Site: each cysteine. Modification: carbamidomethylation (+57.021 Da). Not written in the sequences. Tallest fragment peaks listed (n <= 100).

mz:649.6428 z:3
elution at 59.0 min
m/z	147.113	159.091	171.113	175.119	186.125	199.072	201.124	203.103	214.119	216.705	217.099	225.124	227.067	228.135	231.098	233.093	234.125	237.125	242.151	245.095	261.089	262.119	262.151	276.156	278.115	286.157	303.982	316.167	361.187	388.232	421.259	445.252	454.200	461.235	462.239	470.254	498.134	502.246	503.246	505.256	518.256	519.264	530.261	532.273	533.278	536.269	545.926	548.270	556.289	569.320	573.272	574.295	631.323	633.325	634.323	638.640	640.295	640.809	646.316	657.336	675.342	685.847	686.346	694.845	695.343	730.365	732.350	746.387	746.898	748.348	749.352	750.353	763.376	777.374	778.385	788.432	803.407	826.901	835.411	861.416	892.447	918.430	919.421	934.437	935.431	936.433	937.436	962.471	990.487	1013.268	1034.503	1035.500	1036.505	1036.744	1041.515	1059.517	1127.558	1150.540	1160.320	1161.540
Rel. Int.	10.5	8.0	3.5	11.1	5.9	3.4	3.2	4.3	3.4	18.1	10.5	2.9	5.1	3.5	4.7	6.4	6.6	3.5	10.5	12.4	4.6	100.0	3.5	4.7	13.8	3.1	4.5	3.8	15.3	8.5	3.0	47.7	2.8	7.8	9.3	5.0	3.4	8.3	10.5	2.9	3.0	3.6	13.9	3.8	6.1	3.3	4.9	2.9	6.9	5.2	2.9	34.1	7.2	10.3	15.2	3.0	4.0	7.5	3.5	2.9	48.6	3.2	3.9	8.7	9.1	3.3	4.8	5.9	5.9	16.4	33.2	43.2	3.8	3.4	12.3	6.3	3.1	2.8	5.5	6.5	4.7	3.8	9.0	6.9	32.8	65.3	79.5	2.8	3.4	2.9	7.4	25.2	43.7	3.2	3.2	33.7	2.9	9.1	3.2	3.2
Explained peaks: 147.113 -> y1 +K, 763.376 -> y6, 990.487 -> y8 +NI, 1127.558 -> y9 +H, 778.385 -> y13^2+, 519.264 -> y13^3+, 835.411 -> y14^2+ +N, 892.447 -> y15^2+ +N, 278.115 -> b2 +YN, 503.246 -> y4-NH3, 631.323 -> y5-NH3, 316.167 -> y5-NH3^2+, 746.387 -> y13-CH4SO^2+, 803.407 -> y14-CH4SO^2+, 826.901 -> y14-NH3^2+, 261.089 -> b2-NH3
Best hit: YNNPAM[Oxidation]LHNIDQEMLK
Assignment confidence: 85%
Mods: oxidation on M6; Chemical formula: C83H131N23O27S2; Calculated mass: 1945.9026 Da; Mass error: +2.0 ppm; Share of listed intensity explained: 9%; Protein's organism: Bos taurus; Precursor neutral mass: 1945.907 Da; Residues whose order the peaks leave open: P4-L7, N9-I10, D11-L15

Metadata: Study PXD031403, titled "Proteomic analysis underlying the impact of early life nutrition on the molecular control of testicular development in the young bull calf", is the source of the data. Species of origin: Bos taurus. Sample conditions: material: testes parenchyma. Enzyme: trypsin. For these measurements the instrument was Q Exactive and fragmentation was done by HCD.